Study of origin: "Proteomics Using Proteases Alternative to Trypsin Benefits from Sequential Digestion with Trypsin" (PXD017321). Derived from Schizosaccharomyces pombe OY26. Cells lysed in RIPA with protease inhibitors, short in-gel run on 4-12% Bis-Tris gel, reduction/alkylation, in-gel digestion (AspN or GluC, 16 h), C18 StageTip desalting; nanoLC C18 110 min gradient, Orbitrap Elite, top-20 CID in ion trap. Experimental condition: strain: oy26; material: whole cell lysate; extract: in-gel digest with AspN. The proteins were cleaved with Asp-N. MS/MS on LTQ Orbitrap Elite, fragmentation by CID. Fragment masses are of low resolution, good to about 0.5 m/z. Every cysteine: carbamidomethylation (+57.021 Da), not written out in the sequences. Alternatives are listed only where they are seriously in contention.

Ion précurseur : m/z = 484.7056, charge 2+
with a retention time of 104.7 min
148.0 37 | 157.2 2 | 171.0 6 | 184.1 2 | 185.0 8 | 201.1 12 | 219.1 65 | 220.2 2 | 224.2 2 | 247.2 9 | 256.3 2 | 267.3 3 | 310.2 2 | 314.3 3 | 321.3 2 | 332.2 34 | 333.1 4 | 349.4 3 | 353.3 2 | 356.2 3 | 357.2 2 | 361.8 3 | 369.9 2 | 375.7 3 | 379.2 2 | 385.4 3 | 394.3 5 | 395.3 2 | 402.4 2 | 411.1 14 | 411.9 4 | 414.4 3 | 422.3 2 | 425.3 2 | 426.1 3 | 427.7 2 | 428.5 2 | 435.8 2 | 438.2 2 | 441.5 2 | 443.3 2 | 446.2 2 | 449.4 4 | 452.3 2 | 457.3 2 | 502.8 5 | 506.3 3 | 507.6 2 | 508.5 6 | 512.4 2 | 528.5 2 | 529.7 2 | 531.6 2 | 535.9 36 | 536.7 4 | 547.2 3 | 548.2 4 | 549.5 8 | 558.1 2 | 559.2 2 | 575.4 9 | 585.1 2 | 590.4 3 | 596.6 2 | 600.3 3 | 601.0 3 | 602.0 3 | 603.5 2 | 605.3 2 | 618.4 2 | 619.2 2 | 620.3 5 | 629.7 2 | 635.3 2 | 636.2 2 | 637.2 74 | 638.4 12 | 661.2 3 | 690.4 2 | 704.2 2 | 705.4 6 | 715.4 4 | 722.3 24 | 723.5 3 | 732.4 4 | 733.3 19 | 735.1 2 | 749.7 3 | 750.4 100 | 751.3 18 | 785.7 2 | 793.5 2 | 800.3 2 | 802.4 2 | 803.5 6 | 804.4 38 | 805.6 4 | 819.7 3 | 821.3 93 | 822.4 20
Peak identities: b6 = 750.4; b7 = 821.3; b5 = 637.2; y2 or a2 = 219.1; y1 = 148.0; y3 = 332.2; y6 = 722.3; b7 13C = 822.4; b6-NH3 = 733.3; b6 13C = 751.3; y2-H2O = 201.1; b5 13C = 638.4; y5 = 575.4; b2 = 247.2; b6-H2O = 732.4
Best hit: DMFNEIAE
ID confidence: 99%
Modified residues: none | Molecular formula: C41H61N9O16S | Intensity explained: 62% | Source protein: Heat shock protein 90 homolog (swo1, P41887) | Measured neutral mass: 967.397 Da